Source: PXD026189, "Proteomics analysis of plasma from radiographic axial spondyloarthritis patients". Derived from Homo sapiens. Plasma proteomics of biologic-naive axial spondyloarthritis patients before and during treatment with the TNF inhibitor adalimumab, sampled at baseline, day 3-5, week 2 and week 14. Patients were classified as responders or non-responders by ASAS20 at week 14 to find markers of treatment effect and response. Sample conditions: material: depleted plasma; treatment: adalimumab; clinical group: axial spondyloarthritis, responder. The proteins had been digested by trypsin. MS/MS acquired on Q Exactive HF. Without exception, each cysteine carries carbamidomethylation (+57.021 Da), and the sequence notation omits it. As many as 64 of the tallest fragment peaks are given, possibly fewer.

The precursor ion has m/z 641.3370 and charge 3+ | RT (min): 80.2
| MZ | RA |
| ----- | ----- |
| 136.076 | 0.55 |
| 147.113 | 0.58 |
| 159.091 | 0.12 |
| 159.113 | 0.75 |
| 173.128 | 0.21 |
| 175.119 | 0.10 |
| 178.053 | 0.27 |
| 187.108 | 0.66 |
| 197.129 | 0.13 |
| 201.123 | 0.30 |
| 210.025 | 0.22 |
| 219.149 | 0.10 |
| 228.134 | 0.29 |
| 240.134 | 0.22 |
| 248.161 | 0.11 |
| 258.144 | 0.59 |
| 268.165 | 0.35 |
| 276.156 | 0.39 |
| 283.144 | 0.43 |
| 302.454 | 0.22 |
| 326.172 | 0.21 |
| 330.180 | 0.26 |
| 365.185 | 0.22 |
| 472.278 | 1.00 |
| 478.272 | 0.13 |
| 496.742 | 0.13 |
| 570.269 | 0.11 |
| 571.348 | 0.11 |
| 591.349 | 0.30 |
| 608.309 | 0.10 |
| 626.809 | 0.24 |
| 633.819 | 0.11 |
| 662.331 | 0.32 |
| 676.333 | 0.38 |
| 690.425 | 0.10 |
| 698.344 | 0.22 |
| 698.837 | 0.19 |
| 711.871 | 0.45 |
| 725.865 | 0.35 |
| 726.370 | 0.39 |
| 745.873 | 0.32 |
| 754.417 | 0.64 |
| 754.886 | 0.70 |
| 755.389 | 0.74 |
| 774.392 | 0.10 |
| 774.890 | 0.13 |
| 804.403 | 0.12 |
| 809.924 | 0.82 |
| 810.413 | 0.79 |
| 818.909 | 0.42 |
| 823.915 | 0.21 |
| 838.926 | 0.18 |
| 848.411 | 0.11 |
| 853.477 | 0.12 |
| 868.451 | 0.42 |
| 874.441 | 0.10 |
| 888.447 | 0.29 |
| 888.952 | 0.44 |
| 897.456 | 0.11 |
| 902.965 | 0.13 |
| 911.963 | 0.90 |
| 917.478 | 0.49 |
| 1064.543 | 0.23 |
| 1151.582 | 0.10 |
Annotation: 147.113 y1 +K, 276.156 y2 +E, 472.278 y4 +PV, 571.348 y5 +V, 698.344 y13²⁺, 754.886 y14²⁺ +L, 818.909 y15²⁺ +Q, 868.451 y16²⁺ +V, 911.963 y17²⁺ +S, 608.309 y17³⁺, 187.108 b2 +VS, 258.144 y2-H2O, 745.873 y14-H2O²⁺, 810.413 y15-NH3²⁺, 902.965 y17-H2O²⁺, 268.165 b3-H2O, 159.113 a2, 197.129 internal VP, 228.134 internal VQ, 326.172 internal PVE, 755.389 y14²⁺ iso1
Plausible peptides: {"VSVQLEASPAFLAVPVEK and a calcium ion in place of two protons (+37.947 Da), position not fixed by the fragments": "good"}
Measured neutral mass: 1920.989 Da